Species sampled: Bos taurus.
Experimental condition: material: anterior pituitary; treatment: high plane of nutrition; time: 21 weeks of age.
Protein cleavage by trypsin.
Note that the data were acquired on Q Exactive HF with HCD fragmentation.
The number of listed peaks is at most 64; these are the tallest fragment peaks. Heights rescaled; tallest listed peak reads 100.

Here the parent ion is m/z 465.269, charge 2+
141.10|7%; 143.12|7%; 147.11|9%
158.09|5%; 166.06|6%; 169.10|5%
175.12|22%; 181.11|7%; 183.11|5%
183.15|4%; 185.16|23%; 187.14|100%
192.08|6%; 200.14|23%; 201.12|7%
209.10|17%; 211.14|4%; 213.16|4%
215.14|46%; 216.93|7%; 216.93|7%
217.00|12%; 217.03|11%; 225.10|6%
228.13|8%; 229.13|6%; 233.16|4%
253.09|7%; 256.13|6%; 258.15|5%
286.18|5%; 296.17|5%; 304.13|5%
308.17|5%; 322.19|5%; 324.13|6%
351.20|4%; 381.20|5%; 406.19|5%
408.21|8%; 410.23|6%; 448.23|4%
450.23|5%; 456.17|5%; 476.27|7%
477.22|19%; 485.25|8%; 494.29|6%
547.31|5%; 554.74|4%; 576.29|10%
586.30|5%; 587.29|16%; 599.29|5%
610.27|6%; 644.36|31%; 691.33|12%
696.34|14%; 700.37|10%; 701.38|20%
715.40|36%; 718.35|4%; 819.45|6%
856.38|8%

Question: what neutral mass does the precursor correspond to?
Take the m/z, subtract 1.00728, multiply what remains by 2, and you get 928.523 Da.

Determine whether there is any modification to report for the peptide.
Nope.

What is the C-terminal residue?
K = lysine.

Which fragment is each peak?
mz,ion
187.14,a2
215.14,b2
715.40,y7
644.36,y6
147.11,y1
476.27,y4
256.13,internal PAS
286.18,b3
258.15,y2-H2O
547.31,y5

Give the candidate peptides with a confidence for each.
TLAPASLEK - 99%
Looks chimeric with: SHRLPLDVAC(+57.02)AR (3+, m/z 465.58): y1 175.12, b2 225.10, b3 381.20, y3 406.19, y4 477.22, b4 494.29, y5 576.29, b7 819.45